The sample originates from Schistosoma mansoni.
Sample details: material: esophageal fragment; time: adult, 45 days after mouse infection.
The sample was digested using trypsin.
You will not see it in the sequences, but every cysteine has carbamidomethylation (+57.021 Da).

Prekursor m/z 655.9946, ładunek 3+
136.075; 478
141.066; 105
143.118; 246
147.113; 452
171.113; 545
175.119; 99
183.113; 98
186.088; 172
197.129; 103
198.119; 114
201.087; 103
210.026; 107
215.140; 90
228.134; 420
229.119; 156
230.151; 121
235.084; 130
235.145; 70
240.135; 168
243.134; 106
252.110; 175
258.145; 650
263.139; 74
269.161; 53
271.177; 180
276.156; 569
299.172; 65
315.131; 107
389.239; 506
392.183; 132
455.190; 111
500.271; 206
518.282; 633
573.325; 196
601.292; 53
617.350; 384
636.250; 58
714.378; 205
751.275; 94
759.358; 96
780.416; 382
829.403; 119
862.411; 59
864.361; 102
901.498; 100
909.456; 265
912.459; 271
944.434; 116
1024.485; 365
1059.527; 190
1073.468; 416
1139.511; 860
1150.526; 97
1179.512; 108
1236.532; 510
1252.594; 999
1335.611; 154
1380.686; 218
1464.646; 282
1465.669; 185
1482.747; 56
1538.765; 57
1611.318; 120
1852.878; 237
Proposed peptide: IGGAEGTKLDDEYVEIEK [99%]
Molecular formula: C85H136N20O33; Calculated mass: 1964.9579 Da; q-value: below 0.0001; Order not fixed by the main ion series: G6-T7
Peak identities:
y1: 147.113
y2: 276.156
y3: 389.239
y4: 518.282
y5: 617.350
y6: 780.416
y7: 909.456
y8: 1024.485
y9: 1139.511
y10: 1252.594
y11: 1380.686
y13: 1538.765
y17: 1852.878
b2: 171.113
b3: 228.134
b4: 299.172
b8: 714.378
y2-H2O: 258.145
y4-H2O: 500.271
a2: 143.118
a4: 271.177
internal GGA: 186.088
internal AE: 201.087
internal EI-CO: 215.140
internal LD: 229.119
internal TK: 230.151
internal YV-CO: 235.145
internal EI: 243.134
internal YV: 263.139
internal GGAE: 315.131
internal EYV: 392.183
Imm-Y: 136.075